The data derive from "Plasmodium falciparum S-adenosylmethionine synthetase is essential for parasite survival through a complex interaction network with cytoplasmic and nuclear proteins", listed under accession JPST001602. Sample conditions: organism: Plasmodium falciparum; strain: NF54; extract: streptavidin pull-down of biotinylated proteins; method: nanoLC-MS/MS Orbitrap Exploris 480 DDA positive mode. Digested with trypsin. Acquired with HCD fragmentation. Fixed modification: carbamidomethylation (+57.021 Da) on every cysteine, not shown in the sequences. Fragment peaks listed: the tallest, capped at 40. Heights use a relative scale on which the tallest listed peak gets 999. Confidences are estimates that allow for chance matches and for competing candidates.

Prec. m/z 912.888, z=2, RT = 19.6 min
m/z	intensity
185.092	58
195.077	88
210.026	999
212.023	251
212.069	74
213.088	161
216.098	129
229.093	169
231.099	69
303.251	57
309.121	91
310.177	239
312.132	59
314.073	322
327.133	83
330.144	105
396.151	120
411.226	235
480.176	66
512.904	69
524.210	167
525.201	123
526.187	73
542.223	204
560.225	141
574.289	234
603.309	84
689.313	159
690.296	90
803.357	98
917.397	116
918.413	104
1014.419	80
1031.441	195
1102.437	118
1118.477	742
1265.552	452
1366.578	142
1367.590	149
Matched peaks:
310.177	y2
411.226	y3
574.289	y4
689.313	y5
803.357	y6
917.397	y7
1031.441	y8
1118.477	y9
1265.552	y10
1366.578	y11
231.099	b2
560.225	b5
1014.419	y8-NH3
213.088	b2-H2O
327.133	b3-H2O
542.223	b5-H2O
216.098	internal-TN
229.093	internal-NN
1367.590	y11 M+1
Assignment: ETNNTFSNNNDYTYK (near certain)
Mods: none; Elemental formula: C77H109N21O31; Calculated monoisotopic mass: 1823.7598 Da; Share of listed intensity explained: 55%; Cleavages seen: 11 of 14; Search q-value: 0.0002